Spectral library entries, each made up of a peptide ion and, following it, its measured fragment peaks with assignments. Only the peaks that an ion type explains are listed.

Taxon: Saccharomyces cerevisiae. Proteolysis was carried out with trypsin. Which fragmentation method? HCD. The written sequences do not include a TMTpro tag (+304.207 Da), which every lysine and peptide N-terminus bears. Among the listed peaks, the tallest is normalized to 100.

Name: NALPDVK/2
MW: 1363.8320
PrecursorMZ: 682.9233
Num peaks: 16
305.214 12 whole tag
419.258 28 b1
451.320 23 y1
462.300 10 a2
490.295 50 b2
550.389 39 y2
575.384 17 a3
603.379 72 b3
665.418 5 y3
674.413 5 p-NH3++
744.459 7 y4-H2O
762.468 100 y4
815.459 35 b5
875.550 13 y5
914.528 7 b6
946.588 13 y6
Certainty: 99%

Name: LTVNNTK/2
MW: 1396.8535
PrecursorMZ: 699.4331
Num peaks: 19
305.214 64 whole tag
390.303 39 a1
418.298 100 b1
451.320 87 y1
519.346 53 b2
552.368 33 y2
600.405 19 b3-H2O
618.415 44 b3
666.410 33 y3
690.425 17 p-H2O++
690.920 30 p-NH3++
732.458 36 b4
763.425 15 y4-NH3
780.453 84 y4
846.499 39 b5
879.521 29 y5
947.544 26 b6
963.541 10 y6-NH3
980.568 64 y6
Certainty: 99%

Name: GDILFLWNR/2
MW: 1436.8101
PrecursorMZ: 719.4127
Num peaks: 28
120.080 13 immonium F
158.092 3 y1-NH3
159.091 24 immonium W
175.118 33 y1
261.160 3 LF internal
272.135 15 y2-NH3
289.161 11 y2
300.170 3 LW internal
301.129 4 WN internal
305.214 7 whole tag
374.243 4 ILF internal
458.214 10 y3-NH3
475.241 10 y3
477.263 27 b2
588.325 12 y4
590.348 22 b3
703.431 41 b4
710.900 3 p-NH3++
735.393 12 y5
822.505 10 a5
848.477 12 y6
850.500 44 b5
935.588 3 a6
944.534 3 y7-NH3
961.561 100 y7
963.584 31 b6
1059.562 5 y8-NH3
1076.590 7 y8
Certainty: 99%